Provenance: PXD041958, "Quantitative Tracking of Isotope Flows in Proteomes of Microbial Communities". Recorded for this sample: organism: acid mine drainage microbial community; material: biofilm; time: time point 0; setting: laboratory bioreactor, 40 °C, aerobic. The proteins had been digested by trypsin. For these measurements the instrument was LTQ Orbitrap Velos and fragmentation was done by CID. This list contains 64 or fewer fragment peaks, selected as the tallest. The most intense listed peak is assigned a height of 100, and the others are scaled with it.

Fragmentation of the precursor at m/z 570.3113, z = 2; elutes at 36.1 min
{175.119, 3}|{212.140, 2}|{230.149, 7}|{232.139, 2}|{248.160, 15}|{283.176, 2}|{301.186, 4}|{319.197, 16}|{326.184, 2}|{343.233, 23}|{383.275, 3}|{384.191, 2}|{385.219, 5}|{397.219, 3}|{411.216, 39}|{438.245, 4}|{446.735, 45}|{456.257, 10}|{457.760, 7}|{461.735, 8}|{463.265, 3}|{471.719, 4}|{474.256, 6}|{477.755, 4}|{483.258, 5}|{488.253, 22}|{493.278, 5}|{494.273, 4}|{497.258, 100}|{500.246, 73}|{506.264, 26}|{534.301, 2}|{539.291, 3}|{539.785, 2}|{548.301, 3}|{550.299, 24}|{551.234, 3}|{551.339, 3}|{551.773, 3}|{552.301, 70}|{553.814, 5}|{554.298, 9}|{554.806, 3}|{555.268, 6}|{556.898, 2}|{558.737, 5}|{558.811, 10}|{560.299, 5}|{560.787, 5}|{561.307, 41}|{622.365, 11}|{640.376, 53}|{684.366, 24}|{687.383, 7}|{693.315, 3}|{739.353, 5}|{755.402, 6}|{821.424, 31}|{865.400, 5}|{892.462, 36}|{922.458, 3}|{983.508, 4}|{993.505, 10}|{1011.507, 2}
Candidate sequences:
1. RVEDALHATK (almost certain, 99%)
Mods: none | Elemental formula: C48H82N16O16 | Monoisotopic mass: 1138.6095 Da | Error: -1.2 ppm | Share of listed intensity explained: 65% | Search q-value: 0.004 | Precursor neutral mass: 1138.608 Da | Termini: one end was not made by the enzyme
Peak identities:
{175.119, 3} [unknown]|{212.140, 2} [unknown]|{230.149, 7} [y2-H2O]|{232.139, 2} [unknown]|{248.160, 15} [y2]|{283.176, 2} [unknown]|{301.186, 4} [y3-H2O]|{319.197, 16} [y3]|{326.184, 2} [unknown]|{343.233, 23} [unknown]|{383.275, 3} [unknown]|{384.191, 2} [unknown]|{385.219, 5} [b3]|{397.219, 3} [unknown]|{411.216, 39} [b7²⁺]|{438.245, 4} [y4-H2O]|{446.735, 45} [b8²⁺]|{456.257, 10} [y4]|{457.760, 7} [unknown]|{461.735, 8} [unknown]|{463.265, 3} [unknown]|{471.719, 4} [unknown]|{474.256, 6} [unknown]|{477.755, 4} [unknown]|{483.258, 5} [y9-H2O²⁺]|{488.253, 22} [b9-H2O²⁺]|{493.278, 5} [unknown]|{494.273, 4} [unknown]|{497.258, 100} [b9²⁺]|{500.246, 73} [b4]|{506.264, 26} [unknown]|{534.301, 2} [unknown]|{539.291, 3} [unknown]|{539.785, 2} [unknown]|{548.301, 3} [unknown]|{550.299, 24} [unknown]|{551.234, 3} [unknown]|{551.339, 3} [unknown]|{551.773, 3} [unknown]|{552.301, 70} [unknown]|{553.814, 5} [unknown]|{554.298, 9} [unknown]|{554.806, 3} [unknown]|{555.268, 6} [unknown]|{556.898, 2} [unknown]|{558.737, 5} [unknown]|{558.811, 10} [unknown]|{560.299, 5} [unknown]|{560.787, 5} [unknown]|{561.307, 41} [p-H2O²⁺]|{622.365, 11} [y6-H2O]|{640.376, 53} [y6]|{684.366, 24} [b6]|{687.383, 7} [unknown]|{693.315, 3} [unknown]|{739.353, 5} [unknown]|{755.402, 6} [y7]|{821.424, 31} [b7]|{865.400, 5} [unknown]|{892.462, 36} [b8]|{922.458, 3} [unknown]|{983.508, 4} [y9]|{993.505, 10} [b9]|{1011.507, 2} [unknown]